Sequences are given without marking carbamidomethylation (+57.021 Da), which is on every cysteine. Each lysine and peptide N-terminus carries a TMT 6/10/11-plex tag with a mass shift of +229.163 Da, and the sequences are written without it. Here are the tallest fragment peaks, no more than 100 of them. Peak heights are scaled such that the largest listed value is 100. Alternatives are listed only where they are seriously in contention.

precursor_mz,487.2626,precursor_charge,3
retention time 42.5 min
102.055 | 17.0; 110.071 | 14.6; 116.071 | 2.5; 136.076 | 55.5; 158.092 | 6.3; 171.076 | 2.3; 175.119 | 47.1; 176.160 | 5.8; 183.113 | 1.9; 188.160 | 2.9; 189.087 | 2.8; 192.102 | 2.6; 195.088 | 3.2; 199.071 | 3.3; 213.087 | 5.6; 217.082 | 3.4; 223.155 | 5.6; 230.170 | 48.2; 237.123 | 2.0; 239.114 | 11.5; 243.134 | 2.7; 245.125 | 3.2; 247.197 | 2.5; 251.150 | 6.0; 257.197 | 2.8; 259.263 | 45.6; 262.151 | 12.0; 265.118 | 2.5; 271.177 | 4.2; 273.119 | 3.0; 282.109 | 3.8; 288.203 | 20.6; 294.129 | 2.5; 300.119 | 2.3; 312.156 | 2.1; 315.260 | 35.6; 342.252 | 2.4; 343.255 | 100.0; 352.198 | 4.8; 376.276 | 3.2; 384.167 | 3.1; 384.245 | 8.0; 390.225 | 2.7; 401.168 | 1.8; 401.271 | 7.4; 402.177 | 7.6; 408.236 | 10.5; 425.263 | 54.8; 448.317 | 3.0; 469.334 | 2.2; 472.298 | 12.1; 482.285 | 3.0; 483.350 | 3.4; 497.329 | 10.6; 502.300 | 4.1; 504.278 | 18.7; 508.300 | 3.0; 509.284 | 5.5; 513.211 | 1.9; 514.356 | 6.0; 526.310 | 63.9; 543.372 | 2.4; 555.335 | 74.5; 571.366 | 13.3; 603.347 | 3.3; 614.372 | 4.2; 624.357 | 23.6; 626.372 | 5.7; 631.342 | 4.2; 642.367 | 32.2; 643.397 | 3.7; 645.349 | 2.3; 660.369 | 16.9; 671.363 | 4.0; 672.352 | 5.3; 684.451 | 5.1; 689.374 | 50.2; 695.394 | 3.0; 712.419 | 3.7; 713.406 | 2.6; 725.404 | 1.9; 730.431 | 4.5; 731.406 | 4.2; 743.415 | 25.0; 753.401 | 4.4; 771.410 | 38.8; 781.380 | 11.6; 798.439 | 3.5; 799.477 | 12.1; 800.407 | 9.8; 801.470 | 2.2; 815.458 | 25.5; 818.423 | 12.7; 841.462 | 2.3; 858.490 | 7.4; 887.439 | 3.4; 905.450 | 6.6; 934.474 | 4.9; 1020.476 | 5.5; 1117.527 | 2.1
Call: IPDSEYTHIR 99%
Calculated monoisotopic mass: 1458.7670 Da | Protein: Flavohemoprotein (hmp, P49852) | Location: 197-206 | Precursor neutral mass: 1458.766 Da | Residues whose order the peaks leave open: none
Ions assigned: 175.12: y1, 288.20: y2, 425.26: y3, 526.31: y4, 689.37: y5, 818.42: y6, 905.45: y7, 1020.48: y8, 1117.53: y9, 343.26: b1, 555.34: b3, 642.37: b4, 771.41: b5, 934.47: b6, 158.09: y1-NH3, 271.18: y2-NH3, 408.24: y3-NH3, 508.30: y4-H2O, 509.28: y4-NH3, 671.36: y5-H2O, 672.35: y5-NH3, 800.41: y6-H2O, 887.44: y7-H2O, 624.36: b4-H2O, 753.40: b5-H2O, 315.26: a1, 614.37: a4, 743.42: a5, 189.09: int. SE-CO, 199.07: int. SE-H2O, 213.09: int. PD, 217.08: int. SE, 223.16: int. HI-CO, 237.12: int. YT-CO, 239.11: int. TH, 251.15: int. HI, 265.12: int. YT, 282.11: int. PDS-H2O, 300.12: int. PDS, 352.20: int. THI, 384.17: int. YTH-H2O, 402.18: int. YTH, 102.06: imm. E, 110.07: imm. H, 136.08: imm. Y, 230.17: cleaved tag

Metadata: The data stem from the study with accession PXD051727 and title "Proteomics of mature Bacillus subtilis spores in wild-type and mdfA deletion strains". Organism: Bacillus subtilis PY79. Conditions of this sample: strain: PY79; material: mature spores; extract: high pH reversed-phase peptide fraction; fraction: 2. Enzymatic digestion was performed using trypsin. Source instrument: Orbitrap Fusion.